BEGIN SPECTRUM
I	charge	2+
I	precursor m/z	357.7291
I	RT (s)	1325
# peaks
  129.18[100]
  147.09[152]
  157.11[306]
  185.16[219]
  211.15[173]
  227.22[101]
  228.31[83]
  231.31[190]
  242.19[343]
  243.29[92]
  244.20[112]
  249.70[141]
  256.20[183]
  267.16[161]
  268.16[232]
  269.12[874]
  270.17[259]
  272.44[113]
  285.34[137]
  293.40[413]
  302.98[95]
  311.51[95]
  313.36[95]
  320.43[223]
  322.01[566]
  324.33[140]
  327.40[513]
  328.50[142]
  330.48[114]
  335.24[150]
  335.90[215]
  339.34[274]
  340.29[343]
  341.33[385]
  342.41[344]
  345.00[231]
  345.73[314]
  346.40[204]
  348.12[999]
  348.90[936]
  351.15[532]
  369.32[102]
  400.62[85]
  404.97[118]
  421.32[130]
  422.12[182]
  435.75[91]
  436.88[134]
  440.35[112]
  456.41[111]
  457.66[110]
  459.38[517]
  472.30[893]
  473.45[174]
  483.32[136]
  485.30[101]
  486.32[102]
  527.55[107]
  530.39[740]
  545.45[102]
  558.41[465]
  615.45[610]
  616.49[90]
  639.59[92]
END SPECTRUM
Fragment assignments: a2 or y1-18 = 129.18, y1 = 147.09, b2 = 157.11, b3 = 256.20, y3 = 346.40, b4 = 369.32, b5 = 440.35, y4 = 459.38, y5 = 558.41, y6 = 615.45, y6 isotope = 616.49
Proposed sequence: VGVLAQK
Posterior probability: 0.98
Modifications: none
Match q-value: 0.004
Protein: Inositol hexakisphosphate and diphosphoinositol-pentakisphosphate kinase 1 (Ppip5k1, A2ARP1)
Location: 1378-1384
Species: Mus musculus

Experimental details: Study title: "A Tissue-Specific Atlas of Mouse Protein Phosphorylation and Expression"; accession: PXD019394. The sample originates from Mus musculus. The sample: run type: fraction series; material: brain; extract: whole proteome, in-gel tryptic digest; fraction: 3. Digestion protease: trypsin. Acquired on LTQ Orbitrap with CID. MS2 resolution: low (0.5 m/z tolerance).